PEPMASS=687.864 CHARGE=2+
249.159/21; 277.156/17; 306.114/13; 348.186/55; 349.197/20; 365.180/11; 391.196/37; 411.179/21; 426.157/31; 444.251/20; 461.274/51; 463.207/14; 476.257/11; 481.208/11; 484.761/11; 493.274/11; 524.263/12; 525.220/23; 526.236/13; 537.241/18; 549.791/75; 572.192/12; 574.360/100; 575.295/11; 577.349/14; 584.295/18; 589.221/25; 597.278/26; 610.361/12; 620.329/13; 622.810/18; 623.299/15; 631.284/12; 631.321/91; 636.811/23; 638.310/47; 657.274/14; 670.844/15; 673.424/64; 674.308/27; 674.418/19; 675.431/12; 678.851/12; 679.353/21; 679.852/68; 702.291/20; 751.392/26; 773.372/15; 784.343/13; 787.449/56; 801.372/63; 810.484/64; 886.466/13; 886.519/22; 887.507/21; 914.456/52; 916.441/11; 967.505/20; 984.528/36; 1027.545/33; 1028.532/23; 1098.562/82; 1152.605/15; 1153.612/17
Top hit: IYNC[Propionamide]HVLLNSK
Confidence in the match: confident
Elemental formula: C61H99N17O17S | Backbone bonds with an ion: 8 of 10 | Taxon: Homo sapiens | Measured neutral mass: 1373.713 Da
Ions assigned:
574.360  y5
631.321  y10 2+
1098.562  y9
549.791  y9 2+
673.424  y6
810.484  y7
801.372  b6
348.186  y3
914.456  b7
461.274  y4
391.196  b3
984.528  y8
1027.545  b8
426.157  NC[Propionamide]H internal
674.308  a5
589.221  YNC[Propionamide]H internal
525.220  NC[Propionamide]HV internal
249.159  a2
679.353  prec-NH3 2+
411.179  C[Propionamide]HV internal
444.251  y4-NH3
702.291  b5
967.505  y8-NH3
622.810  y10-NH3 2+
277.156  b2
773.372  a6
886.466  a7
784.343  b6-NH3
524.263  C[Propionamide]HVL internal
678.851  prec-H2O 2+

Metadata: The biological material was derived from Homo sapiens. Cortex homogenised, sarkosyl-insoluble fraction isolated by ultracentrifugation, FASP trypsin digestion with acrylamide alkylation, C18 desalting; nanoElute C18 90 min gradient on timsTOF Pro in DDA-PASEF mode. The sample: material: cerebral cortex; clinical group: chronic traumatic encephalopathy; extract: sarkosyl-insoluble fraction. Proteins were cut into peptides with trypsin. The data come from timsTOF Pro.